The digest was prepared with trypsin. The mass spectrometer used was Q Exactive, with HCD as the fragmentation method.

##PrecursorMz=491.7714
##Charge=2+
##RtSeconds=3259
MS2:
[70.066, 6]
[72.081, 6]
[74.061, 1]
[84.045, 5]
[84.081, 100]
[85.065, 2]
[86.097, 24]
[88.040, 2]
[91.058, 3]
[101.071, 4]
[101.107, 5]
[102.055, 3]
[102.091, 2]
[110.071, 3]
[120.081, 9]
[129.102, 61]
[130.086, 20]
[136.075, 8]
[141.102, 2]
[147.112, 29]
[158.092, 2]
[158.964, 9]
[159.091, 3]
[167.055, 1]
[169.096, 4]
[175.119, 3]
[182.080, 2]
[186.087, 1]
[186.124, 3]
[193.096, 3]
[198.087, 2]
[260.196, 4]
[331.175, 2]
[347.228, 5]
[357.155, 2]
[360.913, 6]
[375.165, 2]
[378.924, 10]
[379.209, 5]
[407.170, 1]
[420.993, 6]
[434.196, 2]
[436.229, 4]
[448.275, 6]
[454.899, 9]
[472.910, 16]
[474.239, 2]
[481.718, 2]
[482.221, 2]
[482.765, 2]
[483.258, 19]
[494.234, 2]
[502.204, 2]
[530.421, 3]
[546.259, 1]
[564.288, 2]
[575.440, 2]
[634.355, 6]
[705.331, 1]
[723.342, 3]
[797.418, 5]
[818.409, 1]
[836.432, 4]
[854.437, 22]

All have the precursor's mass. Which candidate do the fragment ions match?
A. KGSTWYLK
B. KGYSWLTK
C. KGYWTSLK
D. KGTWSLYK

Pick C, KGYWTSLK. Series b and y, matched ions: 7 for A, 6 for B, 10 for C and 5 for D.

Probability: 99%
Fragment annotation: 147.112 = y1, 260.196 = y2, 347.228 = y3, 448.275 = y4, 634.355 = y5, 797.418 = y6, 854.437 = y7, 186.124 = b2, 723.342 = b6, 836.432 = b7, 129.102 = y1-H2O, 130.086 = y1-NH3, 169.096 = b2-NH3, 331.175 = b3-H2O, 705.331 = b6-H2O, 101.107 = a1, 482.765 = p-H2O^2, 483.258 = p-NH3^2, 357.155 = WTS-H2O internal, 375.165 = WTS internal, 407.170 = GYW internal, 74.061 = immonium T, 84.081 = immonium K-NH3, 86.097 = immonium L/I, 136.075 = immonium Y, 159.091 = immonium W